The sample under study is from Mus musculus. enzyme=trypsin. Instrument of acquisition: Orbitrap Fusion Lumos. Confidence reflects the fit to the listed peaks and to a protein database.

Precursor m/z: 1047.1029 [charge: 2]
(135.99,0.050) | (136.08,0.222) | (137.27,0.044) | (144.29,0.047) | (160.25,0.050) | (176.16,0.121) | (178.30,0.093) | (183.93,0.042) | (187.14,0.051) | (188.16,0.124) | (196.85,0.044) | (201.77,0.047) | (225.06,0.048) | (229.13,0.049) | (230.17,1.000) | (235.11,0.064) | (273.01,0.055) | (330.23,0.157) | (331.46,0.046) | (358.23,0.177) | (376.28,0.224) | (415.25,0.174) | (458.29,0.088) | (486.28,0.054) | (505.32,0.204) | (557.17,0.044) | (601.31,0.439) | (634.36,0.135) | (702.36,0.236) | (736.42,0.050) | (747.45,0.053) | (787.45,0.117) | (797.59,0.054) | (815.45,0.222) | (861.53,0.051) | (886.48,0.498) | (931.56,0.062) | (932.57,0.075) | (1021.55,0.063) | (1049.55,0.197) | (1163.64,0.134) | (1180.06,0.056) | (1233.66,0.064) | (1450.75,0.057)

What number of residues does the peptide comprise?
Peptide length = 15 residues.

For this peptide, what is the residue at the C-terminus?
K, that is, lysine.

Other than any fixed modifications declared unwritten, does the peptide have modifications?
Yes. Present: a TMT 6/10/11-plex tag on the N-terminus and a TMT 6/10/11-plex tag on K15.

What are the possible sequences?
[TMT6plex]-QGADTLAYIALLEEK[TMT6plex] - 99%

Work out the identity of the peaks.
136.08 = imm(Y), 230.17 = intact tag, 235.11 = int. AY, 330.23 = a1, 358.23 = b1, 376.28 = y1, 415.25 = b2, 458.29 = a3, 486.28 = b3, 505.32 = y2, 601.31 = b4, 634.36 = y3, 702.36 = b5, 747.45 = y4, 787.45 = a6, 815.45 = b6, 886.48 = b7, 931.56 = y6, 1021.55 = a8, 1049.55 = b8, 1233.66 = b10

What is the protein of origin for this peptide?
Metaxin (Mtx3, D3YTP3), residues 88 to 102.

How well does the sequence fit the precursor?
The calculated m/z equals 1047.0984; accordingly, the error equals +4.3 ppm.

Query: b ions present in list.
b1, b2, b3, b4, b5, b6, b7, b8 and b10.